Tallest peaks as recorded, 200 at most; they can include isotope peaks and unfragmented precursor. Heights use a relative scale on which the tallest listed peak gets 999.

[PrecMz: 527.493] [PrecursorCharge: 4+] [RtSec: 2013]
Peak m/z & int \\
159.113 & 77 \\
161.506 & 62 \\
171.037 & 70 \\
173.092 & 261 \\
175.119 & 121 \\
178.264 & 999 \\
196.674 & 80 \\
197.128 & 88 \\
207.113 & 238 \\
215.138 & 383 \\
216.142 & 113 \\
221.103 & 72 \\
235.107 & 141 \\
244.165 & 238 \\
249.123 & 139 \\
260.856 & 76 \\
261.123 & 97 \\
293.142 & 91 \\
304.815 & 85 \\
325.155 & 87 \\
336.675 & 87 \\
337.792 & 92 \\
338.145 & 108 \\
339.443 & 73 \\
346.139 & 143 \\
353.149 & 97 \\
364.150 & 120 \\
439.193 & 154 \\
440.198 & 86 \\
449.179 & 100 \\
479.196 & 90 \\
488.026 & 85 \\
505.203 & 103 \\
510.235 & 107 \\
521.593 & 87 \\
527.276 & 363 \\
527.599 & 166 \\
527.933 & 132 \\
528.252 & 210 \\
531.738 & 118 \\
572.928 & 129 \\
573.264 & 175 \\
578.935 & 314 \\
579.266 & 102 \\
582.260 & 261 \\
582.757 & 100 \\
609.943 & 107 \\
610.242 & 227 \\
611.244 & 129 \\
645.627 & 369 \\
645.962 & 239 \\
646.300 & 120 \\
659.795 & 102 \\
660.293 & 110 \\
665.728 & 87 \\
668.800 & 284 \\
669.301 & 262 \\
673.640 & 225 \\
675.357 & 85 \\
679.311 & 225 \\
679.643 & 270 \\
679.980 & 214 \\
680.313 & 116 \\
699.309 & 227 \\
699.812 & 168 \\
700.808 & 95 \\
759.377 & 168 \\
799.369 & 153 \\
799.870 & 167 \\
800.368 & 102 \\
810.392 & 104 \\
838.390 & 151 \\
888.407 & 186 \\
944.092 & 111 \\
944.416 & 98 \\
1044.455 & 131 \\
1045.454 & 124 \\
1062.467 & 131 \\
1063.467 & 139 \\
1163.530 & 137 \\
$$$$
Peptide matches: {"ATAEHTVSFTC(pam)ESHGFSPK": "leaning, 75%"}
Observed mass: 2105.943 Da
Peaks accounted for:
173.092 b2+
244.165 y2+
336.675 y6++
338.145 internal-AEH
439.193 internal-TAEH
440.198 internal-TAEH isotope
510.235 b5+
531.738 y9++
578.935 y15+++
579.266 y15+++ isotope
582.260 y10++
582.757 y10++ isotope
645.627 y17+++
645.962 y17+++ isotope
646.300 y17+++ 2nd isotope
679.311 y18+++
679.643 y18+++ isotope
679.980 y18+++ 2nd isotope
680.313 y18+++ 3rd isotope
699.309 y12++
699.812 y12++ isotope
759.377 y7+
799.369 y14++
799.870 y14++ isotope
800.368 y14++ 2nd isotope
1044.455 y9-H2O+
1045.454 y9-H2O+ isotope
1062.467 y9+
1063.467 y9+ isotope

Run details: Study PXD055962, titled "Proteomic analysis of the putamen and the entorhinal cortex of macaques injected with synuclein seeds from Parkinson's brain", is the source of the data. Recorded for this sample: organism: Papio (baboon). Digestion was done with trypsin. MS instrument: Orbitrap Fusion Lumos | fragmentation: HCD.